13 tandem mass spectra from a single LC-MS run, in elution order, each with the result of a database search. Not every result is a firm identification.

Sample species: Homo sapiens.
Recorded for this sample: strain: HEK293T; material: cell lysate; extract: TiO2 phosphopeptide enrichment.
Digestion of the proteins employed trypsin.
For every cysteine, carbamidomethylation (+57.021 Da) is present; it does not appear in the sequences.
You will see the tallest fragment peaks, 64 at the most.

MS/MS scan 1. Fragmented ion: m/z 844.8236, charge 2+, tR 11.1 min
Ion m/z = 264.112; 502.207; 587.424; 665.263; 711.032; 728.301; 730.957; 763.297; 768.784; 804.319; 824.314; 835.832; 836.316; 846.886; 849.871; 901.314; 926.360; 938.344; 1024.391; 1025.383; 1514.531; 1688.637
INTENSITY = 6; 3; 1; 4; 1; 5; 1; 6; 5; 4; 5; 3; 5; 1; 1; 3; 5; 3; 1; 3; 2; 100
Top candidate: YGGSHYSSSGY(+79.97)SNSR (0.40); or YGGSHYSSSGYS(+79.97)NSR (0.20); or YGGSHYSSSGYSNS(+79.97)R (0.15); or YGGSHYSS(+79.97)SGYSNSR (0.05)
Measured neutral mass: 1687.633 Da
Peak labels (first sequence):
| m/z | ion |
|---|---|
| 502.207 | b5 |
| 665.263 | b6 |
| 763.297 | y14^2 |
| 835.832 | prec-H2O^2 |
| 836.316 | prec-NH3^2 |
| 926.360 | b9 |
| 1024.391 | y9 |
| 1514.531 | b14 |
| 1688.637 | prec |

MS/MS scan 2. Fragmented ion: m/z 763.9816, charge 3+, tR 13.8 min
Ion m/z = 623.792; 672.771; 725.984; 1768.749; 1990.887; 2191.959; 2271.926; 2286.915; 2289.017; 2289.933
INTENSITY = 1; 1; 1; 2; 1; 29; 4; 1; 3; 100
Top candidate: DSSTMSHTVAGGGSGDHS(+79.97)HQVR (0.30); or DSSTMSHTVAGGGS(+79.97)GDHSHQVR (0.25)
Measured neutral mass: 2288.923 Da
Peak labels (first sequence):
| m/z | ion |
|---|---|
| 623.792 | y13-H3PO4^2 |
| 672.771 | y13^2 |
| 1768.749 | y17 |
| 2289.933 | prec |

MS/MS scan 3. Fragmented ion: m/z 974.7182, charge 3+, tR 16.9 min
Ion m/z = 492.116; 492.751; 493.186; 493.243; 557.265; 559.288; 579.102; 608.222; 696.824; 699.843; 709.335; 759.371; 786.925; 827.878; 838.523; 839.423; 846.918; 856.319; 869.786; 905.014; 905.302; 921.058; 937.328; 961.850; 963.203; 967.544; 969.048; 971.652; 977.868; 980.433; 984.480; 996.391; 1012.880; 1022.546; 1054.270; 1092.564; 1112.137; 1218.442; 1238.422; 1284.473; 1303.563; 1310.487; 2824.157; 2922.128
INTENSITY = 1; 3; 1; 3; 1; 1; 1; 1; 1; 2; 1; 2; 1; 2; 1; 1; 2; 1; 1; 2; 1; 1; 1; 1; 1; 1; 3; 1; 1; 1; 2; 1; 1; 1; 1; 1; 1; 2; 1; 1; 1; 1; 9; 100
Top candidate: TT(+79.97)ES(+79.97)GSDSESKPDQEAEPQEAAGAQGR (0.10); or T(+79.97)TES(+79.97)GSDSESKPDQEAEPQEAAGAQGR (0.10); or TTES(+79.97)GS(+79.97)DSESKPDQEAEPQEAAGAQGR (0.10); or TTES(+79.97)GSDS(+79.97)ESKPDQEAEPQEAAGAQGR (0.10)
Measured neutral mass: 2921.133 Da
Peak labels (first sequence):
| m/z | ion |
|---|---|
| 492.751 | y10^2 |
| 557.265 | y11^2 |
| 559.288 | y6 |
| 579.102 | b4 |
| 759.371 | y8 |
| 856.319 | b16-H3PO4^2 |
| 869.786 | b15^2 |
| 905.302 | b16^2 |
| 969.048 | prec-NH3^3 |
| 984.480 | y10 |
| 1054.270 | b9 |
| 2922.128 | prec |

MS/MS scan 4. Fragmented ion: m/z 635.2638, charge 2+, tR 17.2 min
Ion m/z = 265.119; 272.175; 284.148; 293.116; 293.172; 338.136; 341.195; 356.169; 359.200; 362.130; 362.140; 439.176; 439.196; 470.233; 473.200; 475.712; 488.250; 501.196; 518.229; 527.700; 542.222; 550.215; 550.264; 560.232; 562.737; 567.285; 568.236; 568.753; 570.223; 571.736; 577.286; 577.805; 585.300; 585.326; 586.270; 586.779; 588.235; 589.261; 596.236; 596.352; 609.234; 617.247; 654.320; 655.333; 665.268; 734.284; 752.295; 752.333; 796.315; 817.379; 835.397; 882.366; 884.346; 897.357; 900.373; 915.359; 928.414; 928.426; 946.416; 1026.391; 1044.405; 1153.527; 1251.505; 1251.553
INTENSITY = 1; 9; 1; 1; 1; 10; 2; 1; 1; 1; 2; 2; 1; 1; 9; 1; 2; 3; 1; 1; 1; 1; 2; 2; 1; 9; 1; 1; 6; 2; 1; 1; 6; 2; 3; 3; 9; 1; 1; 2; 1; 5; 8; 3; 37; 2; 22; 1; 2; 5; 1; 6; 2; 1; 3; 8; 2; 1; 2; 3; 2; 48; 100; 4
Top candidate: QPEYSPES(+79.97)PR (0.98)
Calculated mass: 1268.5074 Da
Precursor mass error: +4.4 ppm
Measured neutral mass: 1268.513 Da
Peak labels:
| m/z | ion |
|---|---|
| 272.175 | y2 |
| 284.148 | y5-H3PO4^2 |
| 338.136 | b3-NH3 |
| 341.195 | y3-H3PO4 |
| 439.176 | y3 |
| 470.233 | y4-H3PO4 |
| 501.196 | b4-NH3 |
| 518.229 | b4 |
| 567.285 | y5-H3PO4 |
| 586.270 | prec-H3PO4^2 |
| 588.235 | b5-NH3 |
| 654.320 | y6-H3PO4 |
| 665.268 | y5 |
| 734.284 | y6-H2O |
| 752.295 | y6 |
| 817.379 | y7-H3PO4 |
| 897.357 | y7-H2O |
| 900.373 | b8-H3PO4 |
| 915.359 | y7 |
| 946.416 | y8-H3PO4 |
| 1026.391 | y8-H2O |
| 1044.405 | y8 |

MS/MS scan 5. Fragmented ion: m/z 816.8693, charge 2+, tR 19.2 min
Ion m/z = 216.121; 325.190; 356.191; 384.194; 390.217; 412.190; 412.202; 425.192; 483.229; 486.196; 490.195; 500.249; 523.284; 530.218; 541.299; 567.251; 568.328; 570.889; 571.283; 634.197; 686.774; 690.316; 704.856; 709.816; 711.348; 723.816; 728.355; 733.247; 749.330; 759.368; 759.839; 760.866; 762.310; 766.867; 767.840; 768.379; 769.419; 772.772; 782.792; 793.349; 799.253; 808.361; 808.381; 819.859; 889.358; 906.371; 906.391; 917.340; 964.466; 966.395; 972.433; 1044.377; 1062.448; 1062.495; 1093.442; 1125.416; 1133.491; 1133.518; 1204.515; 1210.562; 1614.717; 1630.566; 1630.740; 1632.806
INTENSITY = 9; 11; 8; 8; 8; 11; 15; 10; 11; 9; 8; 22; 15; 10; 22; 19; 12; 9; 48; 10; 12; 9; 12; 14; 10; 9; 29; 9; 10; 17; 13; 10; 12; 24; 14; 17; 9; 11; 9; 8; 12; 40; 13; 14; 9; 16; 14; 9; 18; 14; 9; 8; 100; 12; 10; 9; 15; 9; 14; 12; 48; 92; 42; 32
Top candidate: QSNVAAPGDAT(+79.97)PPAEK (0.90)
Calculated mass: 1631.7192 Da
Precursor mass error: +2.9 ppm
Measured neutral mass: 1631.724 Da
Peak labels:
| m/z | ion |
|---|---|
| 356.191 | internal-NVAA |
| 412.190 | b4-NH3 |
| 483.229 | b5-NH3 |
| 500.249 | b5 |
| 523.284 | y5-H2O |
| 541.299 | y5 |
| 567.251 | y11^2 |
| 571.283 | b6 |
| 793.349 | y7 |
| 808.361 | prec-NH3^2 |
| 964.466 | y10-H3PO4 |
| 1062.448 | y10 |
| 1133.491 | y11 |
| 1204.515 | y12 |

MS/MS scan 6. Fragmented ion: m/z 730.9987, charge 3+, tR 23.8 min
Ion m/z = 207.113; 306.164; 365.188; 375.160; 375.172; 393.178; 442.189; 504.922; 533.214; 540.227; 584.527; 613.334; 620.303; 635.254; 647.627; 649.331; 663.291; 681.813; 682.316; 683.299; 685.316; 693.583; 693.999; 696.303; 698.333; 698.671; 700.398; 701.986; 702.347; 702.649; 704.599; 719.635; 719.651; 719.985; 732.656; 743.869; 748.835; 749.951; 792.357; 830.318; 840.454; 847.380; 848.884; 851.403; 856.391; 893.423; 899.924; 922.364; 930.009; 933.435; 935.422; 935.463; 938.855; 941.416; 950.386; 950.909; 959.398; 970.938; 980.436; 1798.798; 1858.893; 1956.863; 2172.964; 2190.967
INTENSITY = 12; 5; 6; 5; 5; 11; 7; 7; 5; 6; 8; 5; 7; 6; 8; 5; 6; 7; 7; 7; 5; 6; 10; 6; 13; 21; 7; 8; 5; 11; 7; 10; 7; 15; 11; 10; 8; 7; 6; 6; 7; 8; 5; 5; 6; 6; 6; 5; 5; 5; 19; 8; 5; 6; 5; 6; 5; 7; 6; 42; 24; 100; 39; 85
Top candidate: SFSASQSTDREGAS(+79.97)PVTEVR (0.99)
Calculated mass: 2189.9590 Da
Precursor mass error: +7.0 ppm
Measured neutral mass: 2189.974 Da
Peak labels:
| m/z | ion |
|---|---|
| 207.113 | a2 |
| 393.178 | b4 |
| 649.331 | y12-H3PO4^2 |
| 698.333 | prec-H3PO4^3 |
| 698.671 | prec-H3PO4^3 iso1 |
| 700.398 | y6 |
| 701.986 | y19^3 |
| 748.835 | y13^2 |
| 792.357 | y14^2 |
| 840.454 | y8-H3PO4 |
| 847.380 | y15-H2O^2 |
| 856.391 | y15^2 |
| 935.422 | y17^2 |
| 950.386 | b18-H2O^2 |
| 959.398 | b18^2 |
| 1798.798 | y16 |
| 1858.893 | y18-H3PO4 |
| 1956.863 | y18 |
| 2190.967 | prec |

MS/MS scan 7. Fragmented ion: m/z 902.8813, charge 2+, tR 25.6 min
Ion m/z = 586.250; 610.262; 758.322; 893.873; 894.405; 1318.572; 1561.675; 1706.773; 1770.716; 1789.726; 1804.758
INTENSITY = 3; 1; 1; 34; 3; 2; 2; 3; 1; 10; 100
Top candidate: QDNLDAFNERDPY(+79.97)K (0.90)
Calculated mass: 1803.7465 Da
Precursor mass error: +0.9 ppm
Measured neutral mass: 1803.748 Da
Peak labels:
| m/z | ion |
|---|---|
| 586.250 | b5 |
| 610.262 | y9^2 |
| 758.322 | y5 |
| 893.873 | prec-H2O^2 |
| 1318.572 | b11 |
| 1561.675 | y12 |
| 1804.758 | prec |

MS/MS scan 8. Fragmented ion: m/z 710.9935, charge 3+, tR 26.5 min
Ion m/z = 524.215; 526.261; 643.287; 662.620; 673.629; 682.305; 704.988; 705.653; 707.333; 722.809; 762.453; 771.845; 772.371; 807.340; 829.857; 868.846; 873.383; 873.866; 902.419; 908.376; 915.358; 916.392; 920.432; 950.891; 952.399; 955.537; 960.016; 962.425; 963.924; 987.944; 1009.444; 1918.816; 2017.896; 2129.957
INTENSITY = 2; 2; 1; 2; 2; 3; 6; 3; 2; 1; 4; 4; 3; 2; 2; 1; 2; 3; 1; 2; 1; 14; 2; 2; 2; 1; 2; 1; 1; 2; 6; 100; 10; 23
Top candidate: IVSSSDVGHDEY(+79.97)STQSLVK (0.35); or IVSSSDVGHDEYSTQS(+79.97)LVK (0.20)
Measured neutral mass: 2129.959 Da
Peak labels (first sequence):
| m/z | ion |
|---|---|
| 704.988 | prec-H2O^3 |
| 771.845 | y13^2 |
| 916.392 | y16^2 |
| 1009.444 | y18^2 |
| 1918.816 | y17 |
| 2017.896 | y18 |

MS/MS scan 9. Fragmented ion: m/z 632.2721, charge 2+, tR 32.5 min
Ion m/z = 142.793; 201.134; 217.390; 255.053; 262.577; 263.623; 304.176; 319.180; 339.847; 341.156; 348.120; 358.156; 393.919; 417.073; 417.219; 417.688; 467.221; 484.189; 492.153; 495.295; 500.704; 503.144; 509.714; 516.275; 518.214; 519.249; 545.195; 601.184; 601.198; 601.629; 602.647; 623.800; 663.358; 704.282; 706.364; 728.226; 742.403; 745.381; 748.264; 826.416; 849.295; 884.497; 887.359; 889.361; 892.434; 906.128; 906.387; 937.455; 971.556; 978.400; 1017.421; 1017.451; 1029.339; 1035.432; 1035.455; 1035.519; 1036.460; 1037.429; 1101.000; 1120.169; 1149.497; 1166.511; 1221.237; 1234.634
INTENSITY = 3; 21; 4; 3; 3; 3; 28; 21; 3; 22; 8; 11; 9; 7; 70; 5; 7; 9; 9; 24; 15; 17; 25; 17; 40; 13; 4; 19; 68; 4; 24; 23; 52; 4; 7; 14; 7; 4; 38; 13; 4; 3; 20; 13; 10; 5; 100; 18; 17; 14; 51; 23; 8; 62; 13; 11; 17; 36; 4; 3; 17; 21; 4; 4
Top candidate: DIEY(+79.97)FVNQR (0.99)
Calculated mass: 1262.5333 Da
Precursor mass error: -2.9 ppm
Measured neutral mass: 1262.530 Da
Peak labels:
| m/z | ion |
|---|---|
| 358.156 | b3 |
| 417.219 | y3 |
| 509.714 | y7-NH3^2 |
| 518.214 | y7^2 |
| 601.184 | b4 |
| 663.358 | y5 |
| 748.264 | b5 |
| 889.361 | y6-NH3 |
| 906.387 | y6 |
| 1017.421 | y7-H2O |
| 1035.432 | y7 |

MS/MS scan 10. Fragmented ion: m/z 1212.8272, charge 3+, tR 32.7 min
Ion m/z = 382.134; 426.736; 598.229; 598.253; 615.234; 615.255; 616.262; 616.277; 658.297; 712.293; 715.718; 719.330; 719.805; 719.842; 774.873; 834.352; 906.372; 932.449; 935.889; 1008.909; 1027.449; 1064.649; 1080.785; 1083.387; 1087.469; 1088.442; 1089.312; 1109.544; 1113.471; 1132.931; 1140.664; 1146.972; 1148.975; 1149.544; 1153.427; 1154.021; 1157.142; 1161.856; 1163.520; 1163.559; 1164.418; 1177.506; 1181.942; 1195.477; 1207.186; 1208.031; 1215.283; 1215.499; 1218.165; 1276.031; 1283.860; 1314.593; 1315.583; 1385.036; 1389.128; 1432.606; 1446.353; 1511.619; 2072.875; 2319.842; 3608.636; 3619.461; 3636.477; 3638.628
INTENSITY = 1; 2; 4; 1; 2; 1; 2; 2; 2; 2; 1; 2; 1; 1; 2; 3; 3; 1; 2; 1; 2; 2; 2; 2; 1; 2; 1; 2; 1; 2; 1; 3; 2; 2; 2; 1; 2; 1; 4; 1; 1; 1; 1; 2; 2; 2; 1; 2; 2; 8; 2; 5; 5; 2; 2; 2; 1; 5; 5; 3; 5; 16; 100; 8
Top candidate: (-17.03)-QGSGSSQPM(+15.99)EVQEGYGFGSGDDPY(+79.97)SSAEPHVSGVK (0.65); or (-17.03)-QGSGSSQPM(+15.99)EVQEGYGFGSGDDPYS(+79.97)SAEPHVSGVK (0.10); or (-17.03)-QGSGSSQPM(+15.99)EVQEGYGFGSGDDPYSS(+79.97)AEPHVSGVK (0.10)
Measured neutral mass: 3635.460 Da
Peak labels (first sequence):
| m/z | ion |
|---|---|
| 382.134 | b5-H2O |
| 426.736 | y8^2 |
| 615.234 | b7 |
| 712.293 | b8 |
| 719.330 | y13^2 |
| 834.352 | y15^2 |
| 906.372 | y17^2 |
| 1146.972 | y22^2 |
| 1215.499 | b12 |
| 1511.619 | y28^2 |
| 2072.875 | y20 |
| 3636.477 | prec |

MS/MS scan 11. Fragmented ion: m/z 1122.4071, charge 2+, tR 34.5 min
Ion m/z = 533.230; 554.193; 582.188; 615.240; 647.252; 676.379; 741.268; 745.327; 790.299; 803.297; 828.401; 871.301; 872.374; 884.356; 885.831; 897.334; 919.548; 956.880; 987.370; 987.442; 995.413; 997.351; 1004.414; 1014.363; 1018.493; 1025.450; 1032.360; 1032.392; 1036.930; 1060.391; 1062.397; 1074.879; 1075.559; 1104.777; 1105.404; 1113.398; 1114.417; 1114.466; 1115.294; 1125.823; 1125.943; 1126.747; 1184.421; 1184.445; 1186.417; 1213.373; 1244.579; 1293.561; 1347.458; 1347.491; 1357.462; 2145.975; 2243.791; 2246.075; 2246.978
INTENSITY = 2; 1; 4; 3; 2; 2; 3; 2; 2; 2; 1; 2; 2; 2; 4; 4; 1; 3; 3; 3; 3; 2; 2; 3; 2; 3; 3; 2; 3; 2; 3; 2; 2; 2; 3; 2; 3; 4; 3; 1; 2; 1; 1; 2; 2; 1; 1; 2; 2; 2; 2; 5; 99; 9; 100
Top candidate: SMGYDDLDYGM(+15.99)MSDY(+79.97)GTAR (0.25); or SMGYDDLDYGMM(+15.99)SDY(+79.97)GTAR (0.20); or SMGYDDLDYGM(+15.99)MSDYGT(+79.97)AR (0.10)
Measured neutral mass: 2242.800 Da
Peak labels (first sequence):
| m/z | ion |
|---|---|
| 554.193 | b5 |
| 647.252 | y5 |
| 897.334 | b8 |
| 1032.392 | a9 |
| 1060.391 | b9 |
| 1113.398 | prec-H2O^2 |
| 1184.421 | y10 |
| 1347.458 | y11 |
| 2243.791 | prec |

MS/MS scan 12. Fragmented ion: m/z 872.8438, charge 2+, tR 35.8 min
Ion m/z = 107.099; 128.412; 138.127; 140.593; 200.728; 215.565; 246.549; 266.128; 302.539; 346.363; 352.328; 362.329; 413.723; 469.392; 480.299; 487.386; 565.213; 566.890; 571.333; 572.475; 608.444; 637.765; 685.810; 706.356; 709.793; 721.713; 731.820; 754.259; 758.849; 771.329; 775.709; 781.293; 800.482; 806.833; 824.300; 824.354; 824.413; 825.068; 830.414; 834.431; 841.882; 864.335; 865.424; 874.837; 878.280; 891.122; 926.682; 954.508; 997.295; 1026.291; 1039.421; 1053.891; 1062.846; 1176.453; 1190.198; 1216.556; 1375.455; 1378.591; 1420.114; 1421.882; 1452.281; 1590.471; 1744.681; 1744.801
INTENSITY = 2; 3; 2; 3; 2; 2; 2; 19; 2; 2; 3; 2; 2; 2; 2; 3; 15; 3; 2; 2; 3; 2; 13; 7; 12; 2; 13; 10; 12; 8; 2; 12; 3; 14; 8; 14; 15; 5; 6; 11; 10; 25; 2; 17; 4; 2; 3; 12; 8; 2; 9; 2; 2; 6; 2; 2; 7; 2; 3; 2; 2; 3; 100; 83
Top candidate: HQSY(+79.97)DIENLY(+79.97)FR (0.85)
Calculated mass: 1743.6695 Da
Precursor mass error: +2.0 ppm
Measured neutral mass: 1743.673 Da
Peak labels:
| m/z | ion |
|---|---|
| 266.128 | b2 |
| 565.213 | y3 |
| 824.300 | b6 |
| 864.335 | prec-NH3^2 |
| 1744.681 | prec |

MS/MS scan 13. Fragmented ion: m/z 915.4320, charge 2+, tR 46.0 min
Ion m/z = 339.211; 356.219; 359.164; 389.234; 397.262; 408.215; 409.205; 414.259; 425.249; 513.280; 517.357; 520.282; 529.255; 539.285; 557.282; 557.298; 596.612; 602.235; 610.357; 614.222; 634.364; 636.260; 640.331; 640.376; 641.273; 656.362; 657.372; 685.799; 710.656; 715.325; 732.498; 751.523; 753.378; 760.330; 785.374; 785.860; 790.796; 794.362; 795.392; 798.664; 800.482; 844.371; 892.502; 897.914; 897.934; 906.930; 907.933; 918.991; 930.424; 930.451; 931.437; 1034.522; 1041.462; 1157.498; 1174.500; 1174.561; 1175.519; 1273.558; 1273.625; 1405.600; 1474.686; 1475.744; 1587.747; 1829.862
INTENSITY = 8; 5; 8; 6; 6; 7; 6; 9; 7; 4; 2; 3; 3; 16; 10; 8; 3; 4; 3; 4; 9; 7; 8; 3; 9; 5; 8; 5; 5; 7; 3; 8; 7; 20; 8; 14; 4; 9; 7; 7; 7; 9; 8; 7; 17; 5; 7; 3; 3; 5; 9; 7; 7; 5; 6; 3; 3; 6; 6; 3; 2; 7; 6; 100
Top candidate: ELLSNVDEGIY(+79.97)QLEK (0.99)
Calculated mass: 1828.8496 Da
Precursor mass error: -0.1 ppm
Measured neutral mass: 1828.849 Da
Peak labels:
| m/z | ion |
|---|---|
| 356.219 | b3 |
| 389.234 | y3 |
| 539.285 | b5-H2O |
| 557.298 | b5 |
| 614.222 | internal-Y(+79.97)QLE |
| 656.362 | b6 |
| 685.799 | y11-NH3^2 |
| 753.378 | b7-H2O |
| 760.330 | y5 |
| 785.374 | y13-H2O^2 |
| 785.860 | y13-NH3^2 |
| 794.362 | y13^2 |
| 906.930 | prec-NH3^2 |
| 930.424 | y7 |
| 1041.462 | y8-H2O |
| 1157.498 | y9-NH3 |
| 1174.500 | y9 |
| 1273.558 | y10 |
| 1587.747 | y13 |
| 1829.862 | prec |